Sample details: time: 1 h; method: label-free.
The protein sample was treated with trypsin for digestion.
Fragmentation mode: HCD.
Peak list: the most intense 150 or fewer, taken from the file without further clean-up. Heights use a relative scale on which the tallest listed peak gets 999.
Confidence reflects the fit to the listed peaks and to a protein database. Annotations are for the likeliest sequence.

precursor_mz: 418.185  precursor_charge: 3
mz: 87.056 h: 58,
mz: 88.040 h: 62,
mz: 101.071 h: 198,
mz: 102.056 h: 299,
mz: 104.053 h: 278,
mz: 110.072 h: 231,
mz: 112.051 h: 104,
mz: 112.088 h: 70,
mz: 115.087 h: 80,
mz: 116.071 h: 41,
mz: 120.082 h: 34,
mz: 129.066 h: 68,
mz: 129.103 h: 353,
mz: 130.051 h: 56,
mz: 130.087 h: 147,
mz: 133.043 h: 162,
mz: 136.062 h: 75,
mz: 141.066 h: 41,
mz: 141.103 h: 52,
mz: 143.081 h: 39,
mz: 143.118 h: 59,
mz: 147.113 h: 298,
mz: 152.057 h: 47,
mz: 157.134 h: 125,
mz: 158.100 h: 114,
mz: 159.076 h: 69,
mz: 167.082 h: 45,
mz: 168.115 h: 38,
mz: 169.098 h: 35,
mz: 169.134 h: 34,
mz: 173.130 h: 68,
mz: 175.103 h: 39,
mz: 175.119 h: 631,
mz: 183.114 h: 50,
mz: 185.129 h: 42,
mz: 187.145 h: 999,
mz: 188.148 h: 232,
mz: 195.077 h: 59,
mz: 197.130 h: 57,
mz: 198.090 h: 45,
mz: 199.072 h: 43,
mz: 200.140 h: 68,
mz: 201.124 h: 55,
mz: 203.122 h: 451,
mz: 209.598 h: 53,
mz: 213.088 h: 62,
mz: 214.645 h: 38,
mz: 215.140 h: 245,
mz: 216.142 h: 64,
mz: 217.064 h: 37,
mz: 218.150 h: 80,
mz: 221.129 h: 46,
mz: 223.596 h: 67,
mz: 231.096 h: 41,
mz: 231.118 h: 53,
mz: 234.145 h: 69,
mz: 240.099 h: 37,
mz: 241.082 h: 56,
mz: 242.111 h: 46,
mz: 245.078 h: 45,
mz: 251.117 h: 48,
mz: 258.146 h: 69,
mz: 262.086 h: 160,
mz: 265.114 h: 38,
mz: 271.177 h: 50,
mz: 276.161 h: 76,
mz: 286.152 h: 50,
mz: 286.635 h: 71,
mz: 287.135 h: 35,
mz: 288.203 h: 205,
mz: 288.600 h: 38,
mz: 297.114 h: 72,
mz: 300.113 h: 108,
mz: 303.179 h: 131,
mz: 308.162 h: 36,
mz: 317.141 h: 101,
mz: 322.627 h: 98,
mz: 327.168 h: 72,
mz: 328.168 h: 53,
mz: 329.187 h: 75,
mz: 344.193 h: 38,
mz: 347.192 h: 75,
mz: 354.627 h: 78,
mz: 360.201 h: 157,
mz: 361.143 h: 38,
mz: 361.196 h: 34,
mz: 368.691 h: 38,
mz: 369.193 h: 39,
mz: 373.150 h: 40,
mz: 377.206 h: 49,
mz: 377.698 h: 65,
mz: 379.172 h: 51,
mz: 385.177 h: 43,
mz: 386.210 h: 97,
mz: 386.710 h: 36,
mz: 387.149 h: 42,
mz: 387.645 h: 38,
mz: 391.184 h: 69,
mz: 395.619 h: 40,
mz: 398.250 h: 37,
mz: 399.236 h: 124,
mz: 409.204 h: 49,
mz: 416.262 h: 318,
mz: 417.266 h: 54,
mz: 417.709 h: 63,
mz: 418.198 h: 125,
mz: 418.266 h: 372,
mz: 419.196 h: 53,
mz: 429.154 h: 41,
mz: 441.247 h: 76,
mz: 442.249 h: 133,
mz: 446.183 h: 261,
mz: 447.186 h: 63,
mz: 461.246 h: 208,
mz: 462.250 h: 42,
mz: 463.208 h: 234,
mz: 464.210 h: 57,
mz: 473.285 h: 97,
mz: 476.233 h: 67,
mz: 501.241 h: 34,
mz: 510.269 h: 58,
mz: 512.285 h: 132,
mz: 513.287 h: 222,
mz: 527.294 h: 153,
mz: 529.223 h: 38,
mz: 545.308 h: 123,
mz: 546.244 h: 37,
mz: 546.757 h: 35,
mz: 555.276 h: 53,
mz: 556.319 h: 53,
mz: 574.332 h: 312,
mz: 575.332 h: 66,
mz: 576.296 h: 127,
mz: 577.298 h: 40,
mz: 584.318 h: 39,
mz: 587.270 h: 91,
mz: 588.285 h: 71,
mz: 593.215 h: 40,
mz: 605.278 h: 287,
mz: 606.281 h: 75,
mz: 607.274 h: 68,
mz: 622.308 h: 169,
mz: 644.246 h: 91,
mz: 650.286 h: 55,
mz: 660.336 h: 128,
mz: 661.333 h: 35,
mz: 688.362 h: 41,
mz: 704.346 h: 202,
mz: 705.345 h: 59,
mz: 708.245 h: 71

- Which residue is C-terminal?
  Arginine, i.e. R.

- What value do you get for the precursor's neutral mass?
  Taking the proton mass 1.00728 off the m/z and then multiplying by 3 gives 1251.533 Da.

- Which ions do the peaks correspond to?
  175.119 y1 +R; 288.203 y2 +I; 416.262 y3 +Q; 545.308 y4 +E; 660.336 y5 +D; 546.757 y8²⁺ +REM(+15.99); 317.141 b2 +C(+57.02)R; 159.076 b2²⁺; 446.183 b3 +E; 223.596 b3²⁺; 593.215 b4 +M(+15.99); 297.114 b4²⁺; 708.245 b5 +D; 354.627 b5²⁺; 271.177 y2-NH3; 398.250 y3-H2O; 399.236 y3-NH3; 527.294 y4-H2O; 300.113 b2-NH3; 429.154 b3-NH3; 529.223 b4-CH4SO; 288.600 b4-NH3²⁺; 644.246 b5-CH4SO; 133.043 a1; 88.040 imm D; 101.071 imm Q; 102.056 imm E; 104.053 imm M; 112.088 imm R-NH3; 417.266 y3+i; 447.186 b3+i

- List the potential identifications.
  * C(+57.02)REM(+15.99)DEQIR: 0.99

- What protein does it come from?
  Isoform 2 of Tropomyosin alpha-3 chain (TPM3, P06753-2), residues 154 to 162 (not unique: other genes encoding it, 1).